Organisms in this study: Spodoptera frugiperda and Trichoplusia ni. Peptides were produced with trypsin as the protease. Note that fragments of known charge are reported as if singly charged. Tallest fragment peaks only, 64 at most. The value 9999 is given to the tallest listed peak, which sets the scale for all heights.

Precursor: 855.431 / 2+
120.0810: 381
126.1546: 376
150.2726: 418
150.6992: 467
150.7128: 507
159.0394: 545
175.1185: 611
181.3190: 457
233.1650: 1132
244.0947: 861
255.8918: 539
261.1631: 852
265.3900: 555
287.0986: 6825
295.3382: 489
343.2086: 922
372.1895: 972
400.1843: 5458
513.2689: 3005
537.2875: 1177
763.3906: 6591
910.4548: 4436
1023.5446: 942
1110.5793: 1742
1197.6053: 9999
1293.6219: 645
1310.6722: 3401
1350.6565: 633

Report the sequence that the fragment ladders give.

For the precursor at m/z 855.431 in charge state 2+, the neutral mass is 1708.847 Da.

y ladder as read from the C-terminus, with water plus a proton (19.018) as the base:
y1 175.1185: +156.1007 = R
y3 343.2086: +168.0901 = a gap (could be A + P, in either order)
y5 537.2875: +194.0789 = a gap (could be G + H, in either order)
y7 763.3906: +226.1031 = a gap (could be E + P, in either order)
y8 910.4548: +147.0642 = F
y9 1023.5446: +113.0898 = L/I
y10 1110.5793: +87.0347 = S
y11 1197.6053: +87.0260 = S
y12 1310.6722: +113.0669 = L/I
Beyond the last y ion, up to the whole peptide (MH+): 399.18 = unidentified residues

b ions, from the N-terminus, starting at a proton (1.007):
b1 159.0394: +158.0321 = D with the terminal +43.01
b2 287.0986: +128.0592 = Q
b3 400.1843: +113.0857 = L/I
b4 513.2689: +113.0846 = L/I

So far the sequence reads (carb)-DQLLSSLF<226.1031><194.0789><168.0901>R, with masses in place of the unread parts. L = Leu or Ile.

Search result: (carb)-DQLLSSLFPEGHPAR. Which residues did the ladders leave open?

226.1031: PE, 226.095 by calculation
194.0789: GH, 194.080 by calculation
168.0901: PA, 168.090 by calculation
Whole peptide: calculated 1708.853 Da, measured 1708.847.

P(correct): 0.90
Assigned peaks:
| m/z | ion |
|---|---|
| 175.1185 | y1 |
| 343.2086 | y3 |
| 537.2875 | y5 |
| 763.3906 | y7 |
| 910.4548 | y8 |
| 1023.5446 | y9 |
| 1110.5793 | y10 |
| 1197.6053 | y11 |
| 1310.6722 | y12 |
| 159.0394 | b1 |
| 287.0986 | b2 |
| 400.1843 | b3 |
| 513.2689 | b4 |
| 1350.6565 | b12-NH3 |
| 372.1895 | a3 |
| 120.0810 | F immonium |